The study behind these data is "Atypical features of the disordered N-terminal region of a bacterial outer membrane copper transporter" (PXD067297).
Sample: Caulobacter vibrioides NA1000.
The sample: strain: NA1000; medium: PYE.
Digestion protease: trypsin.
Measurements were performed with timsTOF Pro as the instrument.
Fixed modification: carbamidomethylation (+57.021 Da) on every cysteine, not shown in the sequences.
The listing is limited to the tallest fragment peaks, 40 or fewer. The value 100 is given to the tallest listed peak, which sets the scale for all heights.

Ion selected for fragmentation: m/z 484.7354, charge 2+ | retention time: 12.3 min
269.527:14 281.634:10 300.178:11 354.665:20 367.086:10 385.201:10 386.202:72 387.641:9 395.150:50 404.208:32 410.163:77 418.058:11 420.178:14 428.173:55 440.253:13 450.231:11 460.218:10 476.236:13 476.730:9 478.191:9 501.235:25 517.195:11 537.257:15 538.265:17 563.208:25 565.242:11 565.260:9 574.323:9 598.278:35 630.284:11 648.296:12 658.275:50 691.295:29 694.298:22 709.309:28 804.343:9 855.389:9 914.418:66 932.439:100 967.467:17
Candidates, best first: unknown
Observed mass: 967.456 Da